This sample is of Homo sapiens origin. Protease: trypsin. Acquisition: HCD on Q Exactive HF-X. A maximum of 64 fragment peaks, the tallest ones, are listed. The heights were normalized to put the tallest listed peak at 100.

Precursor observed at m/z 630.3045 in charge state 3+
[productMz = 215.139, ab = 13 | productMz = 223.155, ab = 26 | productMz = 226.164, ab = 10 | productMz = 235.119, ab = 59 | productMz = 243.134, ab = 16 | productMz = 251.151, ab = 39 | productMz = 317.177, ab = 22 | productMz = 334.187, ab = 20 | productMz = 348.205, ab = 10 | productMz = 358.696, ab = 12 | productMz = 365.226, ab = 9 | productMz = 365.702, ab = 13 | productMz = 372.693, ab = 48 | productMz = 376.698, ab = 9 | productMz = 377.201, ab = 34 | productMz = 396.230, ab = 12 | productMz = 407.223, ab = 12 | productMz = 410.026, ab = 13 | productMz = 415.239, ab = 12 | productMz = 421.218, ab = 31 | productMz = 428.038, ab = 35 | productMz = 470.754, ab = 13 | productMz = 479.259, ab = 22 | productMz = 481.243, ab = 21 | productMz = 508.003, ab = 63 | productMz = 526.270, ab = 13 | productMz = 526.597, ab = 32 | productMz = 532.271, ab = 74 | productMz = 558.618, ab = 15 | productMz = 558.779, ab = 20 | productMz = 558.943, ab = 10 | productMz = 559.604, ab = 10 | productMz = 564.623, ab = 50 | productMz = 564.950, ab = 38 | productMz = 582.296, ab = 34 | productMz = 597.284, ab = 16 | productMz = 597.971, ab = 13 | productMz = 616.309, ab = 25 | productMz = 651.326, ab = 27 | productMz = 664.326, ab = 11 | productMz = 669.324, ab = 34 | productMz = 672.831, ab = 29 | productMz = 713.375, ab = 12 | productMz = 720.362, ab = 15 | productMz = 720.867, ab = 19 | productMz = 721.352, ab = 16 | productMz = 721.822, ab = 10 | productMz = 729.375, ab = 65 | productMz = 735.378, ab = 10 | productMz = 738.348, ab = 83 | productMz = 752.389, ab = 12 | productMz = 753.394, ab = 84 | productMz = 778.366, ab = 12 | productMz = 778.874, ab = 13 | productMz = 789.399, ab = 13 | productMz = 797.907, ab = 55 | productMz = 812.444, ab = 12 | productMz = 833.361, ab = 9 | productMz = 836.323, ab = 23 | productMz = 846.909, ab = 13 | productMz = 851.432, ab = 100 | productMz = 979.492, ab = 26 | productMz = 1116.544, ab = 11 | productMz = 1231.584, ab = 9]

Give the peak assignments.
y8-H3PO4 at 851.432, y7-H3PO4 at 738.348, y13-H3PO4++ at 729.375, y14-H3PO4++ at 797.907, y5 at 582.296, y6 at 669.324, y12-H3PO4++ at 672.831, y9-H3PO4 at 979.492, y7 at 836.323, internal HLID at 479.259, y10-H3PO4++ at 558.779, b3 at 334.187, y15+++ at 597.284, y13++ isotope at 778.874, b8++ at 470.754, y3 at 396.230, y13++ at 778.366, b7 at 812.444, internal PHLIDH at 713.375, y10-H3PO4 at 1116.544, y12++ at 721.822, internal PHL at 348.205, y11-H3PO4 at 1231.584

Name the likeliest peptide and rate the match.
{"VPHLIDHQIS[+79.9663]SGENTR[+6.0201]": "85%", "VPHLIDHQISS[+79.9663]GENTR[+6.0201]": "15%"}
The peaks do not settle the modification site.